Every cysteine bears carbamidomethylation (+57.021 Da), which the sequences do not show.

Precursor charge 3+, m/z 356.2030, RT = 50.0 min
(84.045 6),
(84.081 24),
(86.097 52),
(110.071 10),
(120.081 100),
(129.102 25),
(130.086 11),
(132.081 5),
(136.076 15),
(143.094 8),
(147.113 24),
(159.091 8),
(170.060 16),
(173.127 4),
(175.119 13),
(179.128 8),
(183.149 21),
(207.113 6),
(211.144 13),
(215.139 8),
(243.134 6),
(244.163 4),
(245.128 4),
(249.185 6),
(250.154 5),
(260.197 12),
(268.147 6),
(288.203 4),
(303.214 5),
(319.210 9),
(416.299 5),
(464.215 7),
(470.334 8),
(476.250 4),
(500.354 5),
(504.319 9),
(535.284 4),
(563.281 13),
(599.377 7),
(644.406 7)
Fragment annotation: 84.081: K-NH3 immonium; 86.097: L/I immonium; 120.081: F immonium; 129.102: y1-H2O+; 130.086: y1-NH3+; 136.076: Y immonium; 147.113: y1+; 179.128: y3++; 183.149: PL-CO internal; 211.144: PL internal; 245.128: FP internal; 260.197: y2+; 464.215: b4+; 504.319: y4+; 535.284: a5+; 563.281: b5+
Putative peptide: DKYGVFPLK - 99%
Chemical formula: C52H79N11O13 | Calculated monoisotopic mass: 1065.5859 Da | Mass error: +1.2 ppm | Share of listed intensity explained: 68% | Bonds covered: 5 of 8 | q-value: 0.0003 | Observed mass: 1065.587 Da

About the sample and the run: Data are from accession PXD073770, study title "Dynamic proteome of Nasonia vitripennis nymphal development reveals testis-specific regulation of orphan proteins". Material from Nasonia vitripennis was analysed. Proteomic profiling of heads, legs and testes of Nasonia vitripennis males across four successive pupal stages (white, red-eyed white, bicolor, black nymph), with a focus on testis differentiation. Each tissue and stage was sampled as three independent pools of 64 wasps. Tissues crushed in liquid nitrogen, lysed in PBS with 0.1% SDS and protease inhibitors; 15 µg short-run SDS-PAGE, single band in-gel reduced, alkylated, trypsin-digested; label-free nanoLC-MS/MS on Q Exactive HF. enzyme=trypsin. Spectrometer: Q Exactive HF.